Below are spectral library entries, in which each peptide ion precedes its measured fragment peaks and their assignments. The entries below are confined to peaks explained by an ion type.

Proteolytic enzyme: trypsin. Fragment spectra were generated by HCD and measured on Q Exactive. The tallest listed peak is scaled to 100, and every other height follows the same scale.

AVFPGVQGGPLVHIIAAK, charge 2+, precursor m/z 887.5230
129.102 | 31% [y(1)-H2O],
130.086 | 10% [y(1)-NH3],
143.118 | 26% [a(2)],
147.113 | 19% [y(1)],
155.082 | 48% [internal PG],
171.113 | 40% [b(2)],
217.134 | 7% [internal FP-CO],
218.150 | 19% [y(2)],
228.134 | 8% [internal VQ],
245.128 | 7% [internal FP],
254.150 | 45% [internal PGV],
271.176 | 11% [y(3)-H2O],
289.187 | 39% [y(3)],
302.150 | 18% [internal FPG],
318.181 | 13% [b(3)],
325.187 | 12% [internal GGPL],
382.208 | 34% [internal PGVQ],
401.219 | 8% [internal VFPG],
402.271 | 31% [y(4)],
515.357 | 12% [y(5)],
571.322 | 7% [b(6)],
593.854 | 9% [y(12)-NH3++],
652.414 | 34% [y(6)],
728.935 | 100% [y(15)++],
802.468 | 27% [y(16)++],
805.457 | 17% [b(17)-H2O++],
961.620 | 21% [y(9)],
1018.640 | 18% [y(10)],
1075.662 | 56% [y(11)],
1186.697 | 31% [y(12)-NH3],
1203.723 | 26% [y(12)],
1359.812 | 15% [y(14)],
1456.864 | 36% [y(15)]
Confidence in the match: 0.99

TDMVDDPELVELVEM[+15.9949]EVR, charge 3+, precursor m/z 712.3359
175.119 | 57% [y(1)],
185.165 | 29% [internal LV-CO],
189.087 | 24% [a(2)],
199.107 | 14% [internal PE-CO],
201.123 | 47% [internal VE-CO],
213.087 | 12% [internal DP],
213.160 | 19% [internal LV],
215.139 | 29% [internal EL-CO],
217.082 | 73% [b(2)],
227.102 | 57% [internal PE],
229.118 | 59% [internal VE],
243.134 | 20% [internal EL],
274.187 | 55% [y(2)],
340.186 | 48% [internal PEL],
342.129 | 17% [internal DPE],
342.202 | 18% [internal ELV],
346.143 | 11% [internal DMV],
348.122 | 60% [b(3)],
403.229 | 29% [y(3)],
439.254 | 19% [internal PELV],
447.190 | 17% [b(4)],
455.213 | 11% [internal DPEL],
457.155 | 20% [internal DDPE],
461.169 | 13% [internal DMVD],
486.266 | 25% [y(4)-CH4SO],
550.264 | 42% [y(4)],
568.296 | 13% [internal PELVE],
615.309 | 75% [y(5)-CH4SO],
659.234 | 11% [b(6)-H2O],
661.295 | 11% [y(5)-H2O],
677.244 | 29% [b(6)],
679.307 | 96% [y(5)],
714.377 | 71% [y(6)-CH4SO],
778.375 | 100% [y(6)],
827.461 | 53% [y(7)-CH4SO],
891.459 | 61% [y(7)],
903.339 | 64% [b(8)],
956.504 | 75% [y(8)-CH4SO],
998.413 | 12% [b(9)-H2O],
1002.492 | 11% [y(8)-H2O],
1016.422 | 52% [b(9)],
1020.501 | 77% [y(8)],
1055.572 | 29% [y(9)-CH4SO],
1115.495 | 13% [b(10)],
1119.571 | 27% [y(9)],
1244.531 | 13% [b(11)]
Confidence in the match: 0.99